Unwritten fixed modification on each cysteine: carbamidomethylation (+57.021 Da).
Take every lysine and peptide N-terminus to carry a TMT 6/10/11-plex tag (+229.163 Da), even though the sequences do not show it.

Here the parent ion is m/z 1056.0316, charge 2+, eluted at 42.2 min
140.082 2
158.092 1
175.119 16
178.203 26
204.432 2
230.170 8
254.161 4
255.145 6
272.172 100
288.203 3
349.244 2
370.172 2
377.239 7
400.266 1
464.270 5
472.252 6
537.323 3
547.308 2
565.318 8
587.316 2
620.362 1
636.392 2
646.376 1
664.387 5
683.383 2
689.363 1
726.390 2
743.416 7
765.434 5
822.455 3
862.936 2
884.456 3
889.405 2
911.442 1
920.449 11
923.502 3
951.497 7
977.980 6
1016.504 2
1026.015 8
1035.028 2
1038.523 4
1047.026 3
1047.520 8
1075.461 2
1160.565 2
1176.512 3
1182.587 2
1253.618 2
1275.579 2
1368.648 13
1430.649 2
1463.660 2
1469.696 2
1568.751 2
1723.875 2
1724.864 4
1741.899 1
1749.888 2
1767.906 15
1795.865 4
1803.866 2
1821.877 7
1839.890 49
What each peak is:
175.119,y1 +R
272.172,y2 +P
743.416,y6
1016.504,y9 +SAD
1160.565,y11 +SG
377.239,b1 +F
464.270,b2 +S
565.318,b3 +T
664.387,b4 +V
765.434,b5 +T
822.455,b6 +G
951.497,b7 +E
1038.523,b8 +S
1182.587,b10 +GS
1253.618,b11 +A
1368.648,b12 +D
1469.696,b13 +T
1568.751,b14 +V
1724.864,b15 +R
862.936,b15^2
1839.890,b16 +D
920.449,b16^2
158.092,y1-NH3
254.161,y2-H2O
255.145,y2-NH3
370.172,y3-NH3
726.390,y6-NH3
1430.649,y14-NH3
547.308,b3-H2O
646.376,b4-H2O
1821.877,b16-H2O
911.442,b16-H2O^2
349.244,a1
537.323,a3
636.392,a4
923.502,a7
1047.026,parent-H2O^2
1047.520,parent-NH3^2
472.252,internal DTVR
230.170,tag ion
Sequence: FSTVTGESGSADTVRDPR
Match probability: 99%
Lower-ranked matches: -
Modified residues: only the fixed ones
Chemical formula: C85[13C]4H144N25[15N]O33
Error: -0.3 ppm
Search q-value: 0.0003
Source protein: Catalase (Cat, P24270)
Organism: Mus musculus
Observed mass: 2110.049 Da

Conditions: Sample from Mus musculus. The proteins underwent trypsin digestion. How were the spectra acquired? On Orbitrap Fusion Lumos, using HCD.